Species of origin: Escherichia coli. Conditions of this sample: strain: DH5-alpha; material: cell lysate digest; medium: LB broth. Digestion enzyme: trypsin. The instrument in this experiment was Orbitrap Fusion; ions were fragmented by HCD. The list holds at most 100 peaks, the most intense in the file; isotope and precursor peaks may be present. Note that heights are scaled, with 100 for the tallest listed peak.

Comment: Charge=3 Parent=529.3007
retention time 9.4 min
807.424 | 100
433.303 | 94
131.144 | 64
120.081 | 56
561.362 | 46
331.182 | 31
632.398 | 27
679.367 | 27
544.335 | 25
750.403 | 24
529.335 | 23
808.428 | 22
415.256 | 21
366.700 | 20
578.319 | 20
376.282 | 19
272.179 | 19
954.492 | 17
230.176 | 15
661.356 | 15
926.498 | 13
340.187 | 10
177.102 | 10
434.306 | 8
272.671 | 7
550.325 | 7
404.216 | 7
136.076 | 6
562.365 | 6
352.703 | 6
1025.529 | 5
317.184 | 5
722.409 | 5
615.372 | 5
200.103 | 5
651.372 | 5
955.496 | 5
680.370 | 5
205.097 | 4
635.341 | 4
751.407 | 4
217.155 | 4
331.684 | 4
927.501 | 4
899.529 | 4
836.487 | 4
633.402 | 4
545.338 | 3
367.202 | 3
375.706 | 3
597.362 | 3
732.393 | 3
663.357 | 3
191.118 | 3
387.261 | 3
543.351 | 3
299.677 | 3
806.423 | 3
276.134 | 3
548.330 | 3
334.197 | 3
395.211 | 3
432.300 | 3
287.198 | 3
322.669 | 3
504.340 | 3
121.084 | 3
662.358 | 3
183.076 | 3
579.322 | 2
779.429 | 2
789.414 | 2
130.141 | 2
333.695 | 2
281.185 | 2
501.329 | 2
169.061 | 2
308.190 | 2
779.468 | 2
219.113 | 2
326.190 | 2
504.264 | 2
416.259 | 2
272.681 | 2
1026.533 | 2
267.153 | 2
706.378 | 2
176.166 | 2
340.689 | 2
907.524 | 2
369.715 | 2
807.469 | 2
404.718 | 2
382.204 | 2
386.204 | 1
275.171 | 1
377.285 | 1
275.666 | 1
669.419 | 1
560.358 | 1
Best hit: [+229.1629]-GQYTAGFAQGK[+229.1629]
Confidence in the match: 0.99
PTMs: a TMT 6/10/11-plex tag on the N-terminus and a TMT 6/10/11-plex tag on K11
Monoisotopic mass: 1584.8666 Da
Precursor mass error: +8.6 ppm
Intensity explained: 77%
Cleavages seen: 10 of 10
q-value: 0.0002
Species: Escherichia coli
Stretches of unproven order: none
Fragment ions:
ion	m/z
b6	807.424
y2	433.303
reporter ion	131.144
immonium F	120.081
y3	561.362
y4	632.398
b4	679.367
y3-17	544.335
b5	750.403
b6 isotope	808.428
b2	415.256
b3	578.319
y1	376.282
b7	954.492
b4-18	661.356
a7	926.498
int GF-28	177.102
y2 isotope	434.306
y3-17^2	272.671
a3	550.325
immonium Y	136.076
y3 isotope	562.365
b8	1025.529
a5	722.409
y4-17	615.372
int AQ	200.103
a4	651.372
b7 isotope	955.496
b4 isotope	680.370
int GF	205.097
b5 isotope	751.407
y2^2	217.155
a7 isotope	927.501
y6	836.487
y4 isotope	633.402
y3-17 isotope	545.338
b5-18	732.393
int FA-28	191.118
a2	387.261
y3-18	543.351
int AGF	276.134
b1	287.198
immonium F isotope	121.084
b4-18 isotope	662.358
b3 isotope	579.322
a6	779.429
b6-18	789.414
reporter ion	130.141
y3^2	281.185
y4-17^2	308.190
y5	779.468
int FA	219.113
b2 isotope	416.259
b8 isotope	1026.533
y7	907.524
y1 isotope	377.285